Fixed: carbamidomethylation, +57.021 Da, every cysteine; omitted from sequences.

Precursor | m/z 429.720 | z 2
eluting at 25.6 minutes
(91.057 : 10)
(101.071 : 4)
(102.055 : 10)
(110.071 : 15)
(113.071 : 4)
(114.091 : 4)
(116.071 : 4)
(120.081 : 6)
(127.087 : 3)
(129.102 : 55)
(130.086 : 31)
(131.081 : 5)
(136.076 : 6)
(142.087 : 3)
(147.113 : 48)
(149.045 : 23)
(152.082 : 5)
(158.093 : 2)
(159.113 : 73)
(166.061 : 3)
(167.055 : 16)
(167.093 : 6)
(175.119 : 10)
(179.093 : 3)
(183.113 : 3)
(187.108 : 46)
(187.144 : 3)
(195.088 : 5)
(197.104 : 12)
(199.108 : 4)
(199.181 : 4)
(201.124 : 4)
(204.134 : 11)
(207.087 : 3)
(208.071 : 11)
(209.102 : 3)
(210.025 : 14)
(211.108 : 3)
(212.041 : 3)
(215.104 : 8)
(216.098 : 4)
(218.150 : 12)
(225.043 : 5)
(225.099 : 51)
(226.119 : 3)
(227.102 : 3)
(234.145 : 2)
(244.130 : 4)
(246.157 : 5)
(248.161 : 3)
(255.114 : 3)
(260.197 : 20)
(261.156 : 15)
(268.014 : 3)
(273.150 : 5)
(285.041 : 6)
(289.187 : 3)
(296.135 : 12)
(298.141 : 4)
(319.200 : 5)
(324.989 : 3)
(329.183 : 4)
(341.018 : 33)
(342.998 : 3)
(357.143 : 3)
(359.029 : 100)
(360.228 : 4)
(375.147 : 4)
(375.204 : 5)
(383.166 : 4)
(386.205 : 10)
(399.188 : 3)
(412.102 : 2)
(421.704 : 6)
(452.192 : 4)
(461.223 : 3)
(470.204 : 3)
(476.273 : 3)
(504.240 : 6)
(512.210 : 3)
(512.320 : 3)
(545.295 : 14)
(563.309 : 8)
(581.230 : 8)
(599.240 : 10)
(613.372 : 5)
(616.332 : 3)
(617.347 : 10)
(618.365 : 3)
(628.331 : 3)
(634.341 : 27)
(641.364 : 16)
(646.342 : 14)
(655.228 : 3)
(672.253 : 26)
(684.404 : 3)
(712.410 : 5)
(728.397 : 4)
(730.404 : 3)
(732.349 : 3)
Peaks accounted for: 102.06 = immonium E, 110.07 = immonium H, 129.10 = y1-H2O, 130.09 = y1-NH3, 147.11 = y1, 197.10 = a2, 207.09 = b2-H2O, 225.10 = b2, 260.20 = y2, 273.15 = y5-H2O(2+), 296.14 = b3, 383.17 = b4, 386.21 = y7(2+), 452.19 = b5-H2O, 470.20 = b5, 476.27 = y4, 545.30 = y5-H2O, 563.31 = y5, 581.23 = b6-H2O, 599.24 = b6, 616.33 = y6-H2O, 634.34 = y6
Proposed peptide: SHASSELK (prob. 0.99)
Modified residues: none
Molecular formula: C35H59N11O14
Monoisotopic mass: 857.4243 Da
Bond coverage: 7 of 7
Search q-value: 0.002
From protein: S-formylglutathione hydrolase (A0A8R2AJN6)
Taxon: Bombyx mori
Observed mass: 857.425 Da
Specificity: one end was not made by the enzyme

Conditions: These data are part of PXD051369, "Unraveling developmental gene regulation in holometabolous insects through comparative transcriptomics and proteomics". Organism: Bombyx mori. Experimental condition: material: whole animal; time: egg, freshly laid (white); stage: egg. Digestion was done with trypsin. The instrument was Orbitrap Exploris 480, and the fragmentation method was HCD.